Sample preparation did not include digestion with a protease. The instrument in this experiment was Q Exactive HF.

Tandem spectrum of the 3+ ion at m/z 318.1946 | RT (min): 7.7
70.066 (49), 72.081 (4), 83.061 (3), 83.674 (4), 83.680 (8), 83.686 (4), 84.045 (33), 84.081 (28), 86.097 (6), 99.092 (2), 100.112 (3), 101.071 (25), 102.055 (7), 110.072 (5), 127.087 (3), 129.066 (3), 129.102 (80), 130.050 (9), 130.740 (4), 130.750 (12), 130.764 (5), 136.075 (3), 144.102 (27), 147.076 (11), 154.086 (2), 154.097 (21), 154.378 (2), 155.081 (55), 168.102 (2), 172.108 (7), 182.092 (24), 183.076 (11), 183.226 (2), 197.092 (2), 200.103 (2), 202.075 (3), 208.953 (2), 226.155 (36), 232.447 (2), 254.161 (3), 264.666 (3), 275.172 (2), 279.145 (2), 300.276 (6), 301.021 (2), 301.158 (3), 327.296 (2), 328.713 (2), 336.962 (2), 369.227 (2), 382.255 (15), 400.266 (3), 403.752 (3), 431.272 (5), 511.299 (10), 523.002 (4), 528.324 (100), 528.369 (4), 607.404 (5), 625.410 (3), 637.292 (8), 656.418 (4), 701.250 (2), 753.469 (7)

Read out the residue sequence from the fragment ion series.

The precursor is at m/z 318.1946, its charge is 3+, and its neutral mass is 951.562 Da.

Reading from the C-terminal end, the y series starts at water plus a proton (19.018):
y1 147.076: +128.058 = Q
y2 275.172: +128.096 = K
y3 431.272: +156.100 = R
y4 528.324: +97.052 = P
y5 656.418: +128.094 = K
y6 753.469: +97.051 = P
MH+ - last y ion: 199.10 = a mass that would fit A + Q

From these steps alone: <199.10>PKPRKQ.

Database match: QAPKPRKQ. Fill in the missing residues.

Gap 199.10 -> QA (199.096)
Calculated mass 951.561 Da; observed 951.562 Da.

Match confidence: 0.99
Interpreted peaks:
70.07,immonium P
84.05,immonium Q-NH3
84.08,immonium K-NH3
101.07,a(1)
129.07,y(1)-H2O
130.05,y(1)-NH3
147.08,y(1)
172.11,a(2)
182.09,b(2)-H2O
183.08,b(2)-NH3
200.10,b(2)
264.67,y(4)(2+)
275.17,y(2)
279.15,b(3)-H2O
328.71,y(5)(2+)
382.26,internal KPR
403.75,b(7)(2+)
431.27,y(3)
511.30,y(4)-NH3
528.32,y(4)
607.40,internal PKPRK
656.42,y(5)
753.47,y(6)